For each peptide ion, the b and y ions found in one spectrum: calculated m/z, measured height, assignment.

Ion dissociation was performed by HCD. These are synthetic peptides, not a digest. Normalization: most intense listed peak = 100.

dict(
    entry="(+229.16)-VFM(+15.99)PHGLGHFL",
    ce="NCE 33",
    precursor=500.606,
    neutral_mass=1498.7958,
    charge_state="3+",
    mz_values=np.array([132.10, 279.17, 329.24, 390.71, 416.23, 429.23, 439.24, 457.74, 476.31, 514.28, 542.79, 586.33, 611.32, 623.34, 643.36, 684.86, 780.42, 857.45, 877.47, 914.48, 1027.56, 1084.58]),
    intensity_values=np.array([4, 42, 9, 2, 7, 13, 4, 23, 29, 21, 100, 1, 78, 23, 18, 2, 4, 3, 4, 1, 2, 5]),
    label=["y1+", "y2+", "b1+", "y7++", "y3+", "b5++", "y8++", "b6++", "b2+", "b7++", "b8++", "y5+", "b9++", "b3+", "y6+", "b10++", "y7+", "b5+", "y8+", "b6+", "b7+", "b8+"]
)

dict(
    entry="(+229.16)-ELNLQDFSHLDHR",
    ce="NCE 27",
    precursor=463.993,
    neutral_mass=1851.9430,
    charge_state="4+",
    mz_values=np.array([175.12, 304.49, 312.18, 339.18, 359.21, 382.69, 385.52, 423.21, 427.20, 456.23, 472.30, 513.74, 540.29, 577.77, 586.34, 634.31, 677.35, 699.42, 764.38, 911.45, 1026.48]),
    intensity_values=np.array([11, 1, 62, 8, 29, 13, 1, 4, 8, 18, 45, 73, 11, 24, 100, 8, 6, 25, 8, 2, 2]),
    label=["y1+", "y7+++", "y2+", "y5++", "b1+", "y6++", "y9+++", "y10+++", "y3+", "y7++", "b2+", "y8++", "y4+", "y9++", "b3+", "y10++", "y5+", "b4+", "y6+", "y7+", "y8+"]
)

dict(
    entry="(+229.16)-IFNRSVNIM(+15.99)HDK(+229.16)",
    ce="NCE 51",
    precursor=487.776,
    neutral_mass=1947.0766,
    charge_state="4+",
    mz_values=np.array([314.68, 343.25, 376.28, 380.74, 424.25, 473.79, 490.32, 491.30, 530.81, 604.37, 628.36, 760.47, 847.50, 888.48, 946.57, 1060.61]),
    intensity_values=np.array([12, 57, 100, 45, 27, 17, 28, 83, 69, 19, 15, 4, 2, 2, 3, 9]),
    label=["y3++", "b1+", "y1+", "b4++", "b5++", "b6++", "b2+", "y2+", "b7++", "b3+", "y3+", "b4+", "b5+", "y5+", "b6+", "b7+"]
)

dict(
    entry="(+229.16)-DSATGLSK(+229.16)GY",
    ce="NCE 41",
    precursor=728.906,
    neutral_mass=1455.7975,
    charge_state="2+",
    mz_values=np.array([345.20, 432.23, 503.27, 596.36, 604.31, 609.86, 638.37, 661.34, 683.39, 774.42, 796.48, 853.50, 861.45, 954.55, 1025.58, 1112.61]),
    intensity_values=np.array([99, 67, 61, 49, 46, 8, 8, 100, 56, 54, 11, 33, 31, 19, 10, 19]),
    label=["b1+", "b2+", "b3+", "y3+", "b4+", "b8++", "b9++", "b5+", "y4+", "b6+", "y5+", "y6+", "b7+", "y7+", "y8+", "y9+"]
)

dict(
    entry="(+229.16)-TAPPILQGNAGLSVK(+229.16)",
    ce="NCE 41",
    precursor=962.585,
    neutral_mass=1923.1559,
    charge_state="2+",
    mz_values=np.array([331.22, 376.28, 402.26, 475.34, 499.31, 562.38, 596.36, 709.44, 732.48, 761.96, 803.52, 822.53, 917.56, 950.59, 974.58, 1102.64, 1121.65, 1215.73, 1249.71, 1425.86, 1522.92]),
    intensity_values=np.array([100, 60, 98, 19, 14, 34, 2, 18, 19, 7, 11, 7, 5, 3, 16, 7, 1, 5, 1, 2, 2]),
    label=["b1+", "y1+", "b2+", "y2+", "b3+", "y3+", "b4+", "b5+", "y5+", "y13++", "y6+", "b6+", "y7+", "b7+", "y8+", "y9+", "b9+", "y10+", "b11+", "y12+", "y13+"]
)

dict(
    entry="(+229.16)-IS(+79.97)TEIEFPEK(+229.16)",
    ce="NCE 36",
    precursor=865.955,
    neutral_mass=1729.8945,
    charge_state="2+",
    mz_values=np.array([343.25, 376.28, 505.32, 510.25, 602.37, 740.34, 749.44, 853.43, 878.48, 982.47, 991.57, 1120.61, 1221.66]),
    intensity_values=np.array([35, 62, 6, 2, 100, 4, 34, 2, 17, 2, 8, 4, 3]),
    label=["b1+", "y1+", "y2+", "b2+", "y3+", "b4+", "y4+", "b5+", "y5+", "b6+", "y6+", "y7+", "y8+"]
)

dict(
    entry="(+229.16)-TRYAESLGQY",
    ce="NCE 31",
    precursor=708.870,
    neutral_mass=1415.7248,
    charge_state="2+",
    mz_values=np.array([182.08, 310.14, 331.22, 367.16, 425.73, 469.25, 487.32, 525.79, 554.30, 618.33, 650.38, 721.42, 850.46, 937.49, 1050.58, 1086.52, 1107.60, 1235.66]),
    intensity_values=np.array([12, 7, 1, 3, 21, 19, 5, 17, 38, 100, 2, 3, 15, 20, 25, 2, 48, 11]),
    label=["y1+", "y2+", "b1+", "y3+", "b5++", "b6++", "b2+", "b7++", "b8++", "b9++", "b3+", "b4+", "b5+", "b6+", "b7+", "y9+", "b8+", "b9+"]
)

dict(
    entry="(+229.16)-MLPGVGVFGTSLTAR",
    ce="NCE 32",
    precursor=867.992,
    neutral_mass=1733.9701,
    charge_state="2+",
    mz_values=np.array([175.12, 246.16, 347.20, 361.21, 460.29, 474.29, 547.32, 571.35, 628.37, 631.35, 648.37, 687.89, 705.39, 727.44, 784.46, 852.46, 883.53, 951.53, 1008.55, 1030.60, 1087.62, 1107.62, 1164.64, 1188.66, 1261.69, 1275.70, 1374.77, 1388.78, 1489.83, 1560.87]),
    intensity_values=np.array([9, 2, 1, 60, 1, 92, 2, 1, 6, 8, 1, 7, 5, 11, 6, 8, 10, 3, 18, 4, 2, 3, 7, 2, 100, 1, 17, 2, 1, 2]),
    label=["y1+", "y2+", "y3+", "b1+", "y4+", "b2+", "y5+", "b3+", "b4+", "y13++", "y6+", "y14++", "y7+", "b5+", "b6+", "y8+", "b7+", "y9+", "y10+", "b8+", "b9+", "y11+", "y12+", "b10+", "y13+", "b11+", "y14+", "b12+", "b13+", "b14+"]
)

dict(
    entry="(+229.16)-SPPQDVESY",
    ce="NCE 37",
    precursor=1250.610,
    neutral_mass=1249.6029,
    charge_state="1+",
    mz_values=np.array([182.08, 269.11, 317.20, 414.26, 639.37, 754.39, 837.36, 853.46, 934.42, 982.50, 1069.54]),
    intensity_values=np.array([5, 4, 77, 8, 8, 100, 19, 10, 79, 10, 3]),
    label=["y1+", "y2+", "b1+", "b2+", "b4+", "b5+", "y7+", "b6+", "y8+", "b7+", "b8+"]
)

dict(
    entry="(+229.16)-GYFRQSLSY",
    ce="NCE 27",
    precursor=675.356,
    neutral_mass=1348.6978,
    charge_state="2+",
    mz_values=np.array([182.08, 269.11, 287.19, 377.22, 441.25, 450.26, 484.76, 541.30, 584.82, 597.32, 753.42, 900.46, 1063.52, 1081.60]),
    intensity_values=np.array([21, 53, 9, 30, 19, 16, 24, 57, 100, 24, 12, 19, 17, 12]),
    label=["y1+", "y2+", "b1+", "b4++", "b5++", "b2+", "b6++", "b7++", "b8++", "b3+", "b4+", "y7+", "y8+", "b7+"]
)